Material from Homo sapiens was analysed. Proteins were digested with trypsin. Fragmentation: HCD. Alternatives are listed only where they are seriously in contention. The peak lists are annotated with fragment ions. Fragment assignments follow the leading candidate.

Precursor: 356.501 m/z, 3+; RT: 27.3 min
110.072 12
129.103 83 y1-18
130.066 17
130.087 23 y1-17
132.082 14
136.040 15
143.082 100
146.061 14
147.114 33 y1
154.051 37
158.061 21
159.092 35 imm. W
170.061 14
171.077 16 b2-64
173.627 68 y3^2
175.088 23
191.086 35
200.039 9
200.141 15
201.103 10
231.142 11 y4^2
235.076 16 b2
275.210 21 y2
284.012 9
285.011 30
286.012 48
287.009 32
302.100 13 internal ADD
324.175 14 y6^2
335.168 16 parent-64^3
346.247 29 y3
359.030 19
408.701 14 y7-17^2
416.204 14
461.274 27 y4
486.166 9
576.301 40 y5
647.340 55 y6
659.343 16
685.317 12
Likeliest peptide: SM[Oxidation]WADDAKK, 0.99
Modifications: oxidation on M2; Theoretical neutral mass: 1066.4753 Da; Intensity explained: 50%